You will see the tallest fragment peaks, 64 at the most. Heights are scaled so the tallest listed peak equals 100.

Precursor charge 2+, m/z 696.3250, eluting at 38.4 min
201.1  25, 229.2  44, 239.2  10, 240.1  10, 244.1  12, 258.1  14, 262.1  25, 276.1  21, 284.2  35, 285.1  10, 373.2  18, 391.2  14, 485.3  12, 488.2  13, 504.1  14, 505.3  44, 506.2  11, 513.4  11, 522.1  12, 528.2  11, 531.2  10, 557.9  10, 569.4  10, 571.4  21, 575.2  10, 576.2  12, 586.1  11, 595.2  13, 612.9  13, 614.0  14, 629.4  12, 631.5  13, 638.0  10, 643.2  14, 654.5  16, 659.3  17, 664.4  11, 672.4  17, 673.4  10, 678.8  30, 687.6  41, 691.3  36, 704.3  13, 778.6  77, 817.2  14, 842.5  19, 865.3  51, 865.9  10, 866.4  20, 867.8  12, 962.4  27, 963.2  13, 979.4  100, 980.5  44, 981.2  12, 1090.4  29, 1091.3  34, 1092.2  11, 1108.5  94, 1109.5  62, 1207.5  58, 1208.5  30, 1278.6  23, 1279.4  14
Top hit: LAVENSSWNDEK, 99%
Precursor mass error: -0.7 ppm
Explained intensity: 50%
Bonds covered: 9 of 11
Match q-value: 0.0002
Measured neutral mass: 1390.635 Da
Termini: one end was not made by the enzyme
Residues whose order the peaks leave open: E11-K12
Annotation: {"y8": 979.4, "y9": 1108.5, "y9 iso1": 1109.5, "y10": 1207.5, "y7": 865.3, "y4": 505.3, "y8 iso1": 980.5, "precursor-H2O^2": 687.6, "y5": 691.3, "b3": 284.2, "y10 iso1": 1208.5, "y8-NH3": 962.4, "y11": 1278.6, "y2": 276.1, "y11 iso1": 1279.4, "y2-H2O": 258.1, "y3": 391.2, "y8-NH3 iso1": 963.2, "y4-NH3": 488.2, "y4 iso1": 506.2}

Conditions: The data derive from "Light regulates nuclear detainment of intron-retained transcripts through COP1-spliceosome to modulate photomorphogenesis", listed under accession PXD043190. The sample derives from Arabidopsis thaliana. Sample conditions: genotype: DCS6 overexpression (YFP tag); treatment: immunoprecipitation bait DCS6 (YFP tag). The digesting enzyme was trypsin. The instrument was Orbitrap Fusion, and the fragmentation method was HCD. Fragment masses are of low resolution, good to about 0.5 m/z.